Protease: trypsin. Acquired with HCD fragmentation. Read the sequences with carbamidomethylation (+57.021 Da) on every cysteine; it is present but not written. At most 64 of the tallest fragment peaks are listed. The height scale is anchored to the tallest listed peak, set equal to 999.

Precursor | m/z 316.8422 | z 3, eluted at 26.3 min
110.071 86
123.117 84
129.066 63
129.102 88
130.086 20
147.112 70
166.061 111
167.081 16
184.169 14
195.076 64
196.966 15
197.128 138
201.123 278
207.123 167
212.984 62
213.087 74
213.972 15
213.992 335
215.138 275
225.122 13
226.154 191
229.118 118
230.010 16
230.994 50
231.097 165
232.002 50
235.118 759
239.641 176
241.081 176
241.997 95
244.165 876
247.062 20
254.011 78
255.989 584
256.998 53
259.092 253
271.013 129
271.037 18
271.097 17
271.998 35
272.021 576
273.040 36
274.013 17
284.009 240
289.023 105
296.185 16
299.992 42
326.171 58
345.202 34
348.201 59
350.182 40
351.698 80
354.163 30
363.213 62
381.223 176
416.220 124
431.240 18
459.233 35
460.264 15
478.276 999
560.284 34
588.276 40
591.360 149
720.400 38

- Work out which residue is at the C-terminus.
  Lysine (K).

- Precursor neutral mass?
  The m/z less the proton mass (1.00728), all multiplied by 3, is 947.505 Da.

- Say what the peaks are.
  147.112  y1 +K
244.165  y2 +P
381.223  y3 +H
478.276  y4 +P
239.641  y4(2+)
591.360  y5 +I
296.185  y5(2+)
720.400  y6 +E
229.118  b2 +VE
129.102  y1-18
130.086  y1-17
226.154  y2-18
363.213  y3-18
460.264  y4-18
351.698  y6-18(2+)
416.220  y7-18(2+)
201.123  a2
348.201  internal IPH
110.071  H immonium

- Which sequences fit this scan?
  1. VEEIPHPK - confident

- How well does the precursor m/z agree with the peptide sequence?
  -3.0 ppm, based on a calculated m/z of 316.8432.

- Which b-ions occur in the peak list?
  b2.

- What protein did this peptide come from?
  Ubiquitin carboxyl-terminal hydrolase 1 (USP1, O94782), residues 233 to 240.

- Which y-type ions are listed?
  y1, y2, y3, y4, y5 and y6.